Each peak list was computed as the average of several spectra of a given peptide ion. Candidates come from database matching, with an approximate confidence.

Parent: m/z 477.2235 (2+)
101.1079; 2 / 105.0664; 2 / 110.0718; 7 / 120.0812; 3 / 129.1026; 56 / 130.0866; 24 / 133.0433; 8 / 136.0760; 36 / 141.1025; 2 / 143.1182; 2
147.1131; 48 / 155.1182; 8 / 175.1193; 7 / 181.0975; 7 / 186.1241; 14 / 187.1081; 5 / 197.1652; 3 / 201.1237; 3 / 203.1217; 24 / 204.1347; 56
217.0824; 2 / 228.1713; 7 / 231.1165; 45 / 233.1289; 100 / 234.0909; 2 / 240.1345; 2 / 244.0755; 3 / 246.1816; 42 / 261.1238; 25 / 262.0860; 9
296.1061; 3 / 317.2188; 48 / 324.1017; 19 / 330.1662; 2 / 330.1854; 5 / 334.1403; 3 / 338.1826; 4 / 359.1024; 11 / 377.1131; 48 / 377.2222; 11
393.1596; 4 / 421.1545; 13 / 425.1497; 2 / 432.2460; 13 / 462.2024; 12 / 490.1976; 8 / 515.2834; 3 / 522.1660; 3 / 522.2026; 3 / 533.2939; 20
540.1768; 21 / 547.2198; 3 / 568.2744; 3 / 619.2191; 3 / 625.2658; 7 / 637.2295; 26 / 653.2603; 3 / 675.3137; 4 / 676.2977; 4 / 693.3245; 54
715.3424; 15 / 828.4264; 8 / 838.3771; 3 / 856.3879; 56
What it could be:
  PYC(cam)TDIGK | very strong
Formula: C41H64N10O14S
Calculated monoisotopic mass: 952.4324 Da
Explained intensity: 76%
Bond coverage: 7 of 7
Protein's organism: Escherichia coli
Assigned peaks:
K immonium: 101.1079
y1-H2O: 129.1026
y1-NH3: 130.0866
C(cam) immonium: 133.0433
Y immonium: 136.0760
y1: 147.1131
y2-H2O: 186.1241
y2-NH3: 187.1081
y2: 204.1347
internal TD: 217.0824
a2: 233.1289
internal C(cam)T-CO: 234.0909
internal C(cam)T-H2O: 244.0755
b2: 261.1238
internal C(cam)T: 262.0860
internal YC(cam)-CO: 296.1061
y3: 317.2188
internal YC(cam): 324.1017
internal TDI: 330.1662
internal C(cam)TD-H2O: 359.1024
internal C(cam)TD: 377.1131
a3: 393.1596
b3: 421.1545
internal YC(cam)T: 425.1497
y4: 432.2460
internal C(cam)TDI: 490.1976
y5-H2O: 515.2834
b4: 522.2026
y5: 533.2939
internal YC(cam)TD: 540.1768
b5-H2O: 619.2191
b5: 637.2295
y6-H2O: 675.3137
y6-NH3: 676.2977
y6: 693.3245
y7-H2O: 838.3771
y7: 856.3879

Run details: The sample was sourced from Escherichia coli. Fragment ions were generated by HCD.